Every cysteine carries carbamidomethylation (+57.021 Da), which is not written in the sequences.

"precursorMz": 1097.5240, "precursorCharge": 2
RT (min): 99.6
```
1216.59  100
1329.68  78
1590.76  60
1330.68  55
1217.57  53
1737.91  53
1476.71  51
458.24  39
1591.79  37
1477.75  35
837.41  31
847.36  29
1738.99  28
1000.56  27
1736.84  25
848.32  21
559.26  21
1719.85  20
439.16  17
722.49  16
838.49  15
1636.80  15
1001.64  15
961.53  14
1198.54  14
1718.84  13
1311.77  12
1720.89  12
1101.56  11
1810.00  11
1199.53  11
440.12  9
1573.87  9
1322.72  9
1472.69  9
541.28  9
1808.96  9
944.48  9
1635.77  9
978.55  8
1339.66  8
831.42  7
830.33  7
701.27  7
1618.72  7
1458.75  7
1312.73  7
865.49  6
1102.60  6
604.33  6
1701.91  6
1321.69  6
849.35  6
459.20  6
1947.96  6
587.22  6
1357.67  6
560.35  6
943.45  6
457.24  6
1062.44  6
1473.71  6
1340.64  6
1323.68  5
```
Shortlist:
1. EAANAFNFLDTYDYTPITK (99%)
Molecular formula: C101H144N22O33
Error: +3.1 ppm
Organism: Mesomycoplasma hyopneumoniae
Precursor neutral mass: 2193.033 Da
Ions assigned:
```
1216.59  100 "y10"
1329.68  78 "y11"
1590.76  60 "y13"
1330.68  55 "y11 13C"
1217.57  53 "y10 13C"
1737.91  53 "y14"
1476.71  51 "y12"
458.24  39 "y4"
1591.79  37 "y13 13C"
1477.75  35 "y12 13C"
837.41  31 "y7"
847.36  29 "b8-H2O"
1738.99  28 "y14 13C"
1000.56  27 "y8"
1736.84  25 "b15"
848.32  21 "?"
559.26  21 "y5"
1719.85  20 "y14-H2O or b15-NH3"
439.16  17 "b5-H2O"
722.49  16 "y6"
838.49  15 "y7 13C"
1636.80  15 "?"
1001.64  15 "y8 13C"
961.53  14 "b9-NH3"
1198.54  14 "y10-H2O"
1718.84  13 "b15-H2O"
1311.77  12 "y11-H2O"
1720.89  12 "?"
1101.56  11 "y9"
1810.00  11 "y15 13C"
1199.53  11 "y10-H2O 13C"
440.12  9 "?"
1573.87  9 "y13-NH3"
1322.72  9 "?"
1472.69  9 "b13"
541.28  9 "y5-H2O"
1808.96  9 "y15"
944.48  9 "?"
1635.77  9 "b14"
978.55  8 "b9"
1339.66  8 "b12-H2O"
831.42  7 "?"
830.33  7 "?"
701.27  7 "b7-NH3"
1618.72  7 "b14-NH3"
1458.75  7 "y12-H2O"
1312.73  7 "?"
865.49  6 "b8"
1102.60  6 "y9 13C"
604.33  6 "b6"
1701.91  6 "?"
1321.69  6 "?"
849.35  6 "?"
459.20  6 "y4 13C"
1947.96  6 "?"
587.22  6 "b6-NH3"
1357.67  6 "b12"
560.35  6 "y5 13C"
943.45  6 "?"
457.24  6 "b5"
1062.44  6 "?"
1473.71  6 "b13 13C"
1340.64  6 "?"
1323.68  5 "?"
```

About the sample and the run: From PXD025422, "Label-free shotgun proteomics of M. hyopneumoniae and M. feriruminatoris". Species in the dataset: Mesomycoplasma hyopneumoniae 232 and Mycoplasma feriruminatoris. Recorded for this sample: strain: 232; material: cells; medium: Hayflick medium without glucose with 0.5% sodium pyruvate; time: 48 h growth. Peptides were generated by digestion with trypsin. Fragmentation by CID; spectra measured on LTQ Orbitrap Velos. The fragment scans are low resolution (about ±0.5 m/z).